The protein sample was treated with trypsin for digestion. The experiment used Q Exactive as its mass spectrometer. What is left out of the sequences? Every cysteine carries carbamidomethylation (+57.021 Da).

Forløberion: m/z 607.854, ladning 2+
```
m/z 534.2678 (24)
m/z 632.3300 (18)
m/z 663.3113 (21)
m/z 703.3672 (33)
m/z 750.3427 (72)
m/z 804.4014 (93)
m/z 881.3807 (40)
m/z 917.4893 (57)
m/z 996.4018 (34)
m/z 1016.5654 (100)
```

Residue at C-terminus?
Lysine, symbol K.

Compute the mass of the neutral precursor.
Multiplying (m/z − 1.00728) by 2 gives a neutral mass of 1213.693 Da.

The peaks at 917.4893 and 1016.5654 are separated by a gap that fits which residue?
A residue mass of 99.0684, that of valine (V), matches the observed gap of 99.0761.

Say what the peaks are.
y5: 632.3300
y6: 703.3672
y7: 804.4014
y8: 917.4893
y9: 1016.5654

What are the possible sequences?
VVVLTAEEVQK [firm, 99%]

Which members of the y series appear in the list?
y5, y6, y7, y8 and y9.